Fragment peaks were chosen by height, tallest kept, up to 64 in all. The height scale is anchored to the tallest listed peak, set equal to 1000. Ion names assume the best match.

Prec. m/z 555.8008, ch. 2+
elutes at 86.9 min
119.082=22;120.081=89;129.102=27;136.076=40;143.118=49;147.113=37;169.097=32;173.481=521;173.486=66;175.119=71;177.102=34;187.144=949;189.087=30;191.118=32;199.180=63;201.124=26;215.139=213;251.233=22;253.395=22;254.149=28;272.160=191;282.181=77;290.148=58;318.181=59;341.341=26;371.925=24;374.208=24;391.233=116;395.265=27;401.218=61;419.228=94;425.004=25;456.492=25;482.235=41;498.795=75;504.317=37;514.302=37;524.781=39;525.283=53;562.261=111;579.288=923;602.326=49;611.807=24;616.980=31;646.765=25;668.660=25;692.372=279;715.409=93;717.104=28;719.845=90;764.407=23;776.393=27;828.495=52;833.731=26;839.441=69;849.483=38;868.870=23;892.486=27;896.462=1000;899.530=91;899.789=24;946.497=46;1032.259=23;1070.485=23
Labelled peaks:
- 896.462: y8
- 187.144: a2
- 579.288: y5
- 692.372: y6
- 215.139: b2
- 272.160: b3
- 391.233: a4
- 562.261: y5-NH3
- 419.228: b4
- 120.081: imm F
- 175.119: y1
- 839.441: y7
- 401.218: b4-H2O
- 318.181: int. LGF
- 290.148: y5++
- 482.235: y4
- 136.076: imm Y
- 514.302: b5-H2O
- 254.149: b3-H2O
ID: TLGFLPGYSR
Match probability: 0.99
Mods: none | Molecular formula: C52H79N13O14 | Theoretical neutral mass: 1109.5869 Da | Cleavages seen: 6 of 9 | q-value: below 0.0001 | Protein: Plastid lipid-associated protein/fibrillin conserved domain-containing protein (CHLRE_07g325736v5, A0A2K3DJF7) | Precursor neutral mass: 1109.587 Da | Order not fixed by the main ion series: T1-L2, G7-S9

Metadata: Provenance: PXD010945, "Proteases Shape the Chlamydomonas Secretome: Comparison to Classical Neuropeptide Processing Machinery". Taxonomy: Chlamydomonas reinhardtii. Sample details: material: soluble secretome of mating gametes; extract: SDS-PAGE gel slice, tryptic digest. Protease for the digest: trypsin. Fragment spectra were generated by HCD and measured on Orbitrap Fusion.